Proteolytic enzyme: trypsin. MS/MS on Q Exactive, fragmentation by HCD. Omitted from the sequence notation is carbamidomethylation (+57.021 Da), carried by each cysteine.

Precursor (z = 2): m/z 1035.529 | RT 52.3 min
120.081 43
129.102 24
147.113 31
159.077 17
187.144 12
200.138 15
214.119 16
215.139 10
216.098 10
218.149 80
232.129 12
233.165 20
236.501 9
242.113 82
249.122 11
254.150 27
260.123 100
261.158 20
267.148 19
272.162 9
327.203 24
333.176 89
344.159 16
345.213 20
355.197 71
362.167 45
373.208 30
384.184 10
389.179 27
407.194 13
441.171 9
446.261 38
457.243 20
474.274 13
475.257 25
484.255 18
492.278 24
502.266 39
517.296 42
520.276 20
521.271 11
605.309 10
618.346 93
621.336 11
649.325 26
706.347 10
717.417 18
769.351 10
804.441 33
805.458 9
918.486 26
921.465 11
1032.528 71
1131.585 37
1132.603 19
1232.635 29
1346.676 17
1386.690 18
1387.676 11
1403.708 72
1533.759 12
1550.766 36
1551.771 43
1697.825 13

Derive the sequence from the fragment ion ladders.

Precursor m/z 1035.529, charge 2+, neutral mass 2069.043 Da.

From a start of water plus a proton (19.018), the y ions read from the C-terminal end:
y1 147.113: +128.095 = K
y2 218.149: +71.036 = A
y3 333.176: +115.027 = D
y4 446.261: +113.085 = L/I
y5 517.296: +71.035 = A
y6 618.346: +101.050 = T
y7 717.417: +99.071 = V
y8 804.441: +87.024 = S
y9 918.486: +114.045 = N
y10 1032.528: +114.042 = N
y11 1131.585: +99.057 = V
y12 1232.635: +101.050 = T
y13 1346.676: +114.041 = N
y14 1403.708: +57.032 = G
y15 1550.766: +147.058 = F
y16 1697.825: +147.059 = F
Intact peptide (MH+) less the final y ion: 372.23 = a gap of unknown composition

We read the b series from the N-terminus, starting from a proton (1.007):
b2 159.077: +158.070 = a mass that would fit A + S, or G + T
b3 260.123: +101.046 = T
b4 373.208: +113.085 = L/I
b5 520.276: +147.068 = F

Result: [158.070]TLFFGNTVNNSVTALDAK, incomplete where a mass is shown. Any L could be I.

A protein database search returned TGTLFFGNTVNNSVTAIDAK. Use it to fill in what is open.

TG weighs 158.069, for the gap of 158.070.
Total: 2069.043 Da calculated, 2069.043 Da from the precursor.

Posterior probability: 99%
Peaks accounted for: 147.11: y1, 218.15: y2, 333.18: y3, 446.26: y4, 517.30: y5, 618.35: y6, 717.42: y7, 804.44: y8, 918.49: y9, 1032.53: y10, 1131.59: y11, 1232.64: y12, 1346.68: y13, 1403.71: y14, 1550.77: y15, 1697.83: y16, 159.08: b2, 260.12: b3, 373.21: b4, 520.28: b5, 129.10: y1-18, 200.14: y2-18, 1386.69: y14-17, 1533.76: y15-17, 242.11: b3-18, 355.20: b4-18, 502.27: b5-18, 649.33: b6-18, 706.35: b7-18, 232.13: a3, 345.21: a4, 492.28: a5, 187.14: int(TL-28), 214.12: int(VN), 215.14: int(TL), 216.10: int(NT), 233.17: int(LF-28), 261.16: int(LF), 120.08: imm F, 1551.77: y15+i